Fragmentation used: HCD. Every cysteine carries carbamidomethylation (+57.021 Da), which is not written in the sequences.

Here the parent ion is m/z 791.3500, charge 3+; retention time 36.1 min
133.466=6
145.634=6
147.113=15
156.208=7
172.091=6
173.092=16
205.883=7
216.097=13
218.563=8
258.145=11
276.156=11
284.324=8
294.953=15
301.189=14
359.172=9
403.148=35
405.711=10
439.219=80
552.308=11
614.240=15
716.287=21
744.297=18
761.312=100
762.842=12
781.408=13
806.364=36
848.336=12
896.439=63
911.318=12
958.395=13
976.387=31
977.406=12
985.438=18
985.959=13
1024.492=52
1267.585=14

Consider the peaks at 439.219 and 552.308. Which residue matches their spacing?
The separation is 113.089, consistent with leucine or isoleucine (L/I) at residue mass 113.084.

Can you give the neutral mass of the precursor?
Result 2371.028 Da; calc: (m/z − 1.00728) × 3.

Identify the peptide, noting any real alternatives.
ATDDPNFSQEDQQDTQIYEK, probability 90%

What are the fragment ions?
y1 = 147.113; b2 = 173.092; int. SQ = 216.097; y2-H2O = 258.145; y2 = 276.156; int. PNF = 359.172; b4 = 403.148; y3 = 439.219; y4 = 552.308; b6 = 614.240; b7-NH3 = 744.297; b7 = 761.312; y12(2+) = 762.842; y6 = 781.408; y13(2+) = 806.364; b8 = 848.336; y7 = 896.439; b9-H2O = 958.395; y16(2+) = 985.438; y8 = 1024.492; y10 = 1267.585

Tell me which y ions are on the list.
y1, y2, y3, y4, y6, y7, y8, y10, y12, y13 and y16.

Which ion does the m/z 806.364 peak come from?
m/z 806.364 is y13(2+): the last 13 residues (SQEDQQDTQIYEK), charge 2+.